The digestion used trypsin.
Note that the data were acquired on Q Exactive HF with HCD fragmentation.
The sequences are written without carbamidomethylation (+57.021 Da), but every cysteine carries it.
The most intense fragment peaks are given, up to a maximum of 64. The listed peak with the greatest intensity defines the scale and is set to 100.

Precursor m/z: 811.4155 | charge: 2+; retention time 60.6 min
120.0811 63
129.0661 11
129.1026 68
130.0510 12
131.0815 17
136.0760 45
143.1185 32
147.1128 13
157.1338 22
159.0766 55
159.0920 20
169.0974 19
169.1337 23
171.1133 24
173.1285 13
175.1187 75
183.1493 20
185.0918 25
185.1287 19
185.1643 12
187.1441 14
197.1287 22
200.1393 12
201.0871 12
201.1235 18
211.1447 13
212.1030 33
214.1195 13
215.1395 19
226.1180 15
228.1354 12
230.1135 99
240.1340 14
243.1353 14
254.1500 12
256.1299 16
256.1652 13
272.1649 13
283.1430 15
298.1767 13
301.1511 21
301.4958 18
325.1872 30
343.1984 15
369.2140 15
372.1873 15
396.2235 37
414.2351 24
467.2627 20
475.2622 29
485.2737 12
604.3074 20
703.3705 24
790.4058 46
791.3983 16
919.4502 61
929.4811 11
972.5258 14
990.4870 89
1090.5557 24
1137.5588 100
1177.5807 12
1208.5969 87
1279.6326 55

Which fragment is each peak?
175.1187 = y1, 475.2622 = y5, 604.3074 = y6, 790.4058 = y8, 990.4870 = y10, 1137.5588 = y11, 1208.5969 = y12, 1279.6326 = y13, 159.0766 = b2, 230.1135 = b3, 343.1984 = b4, 414.2351 = b5, 485.2737 = b6, 703.3705 = b8, 919.4502 = b10, 212.1030 = b3-18, 325.1872 = b4-18, 396.2235 = b5-18, 467.2627 = b6-18, 131.0815 = a2, 157.1338 = int. AL-28, 185.1287 = int. AL, 201.0871 = int. AE, 214.1195 = int. AAA, 256.1652 = int. AAL, 301.1511 = int. SAAA, 120.0811 = immonium F

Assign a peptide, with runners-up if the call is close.
SAALAAFAESVESAAAR
Certainty: high
Other possibilities: nothing close

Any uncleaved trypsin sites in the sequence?
Count: 0.

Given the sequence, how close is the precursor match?
The calculated m/z equals 811.4127; accordingly, the error equals +3.5 ppm.

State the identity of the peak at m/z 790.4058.
The ion observed at m/z 790.4058 is y8. It represents the last 8 residues (SVESAAAR), charge 1+.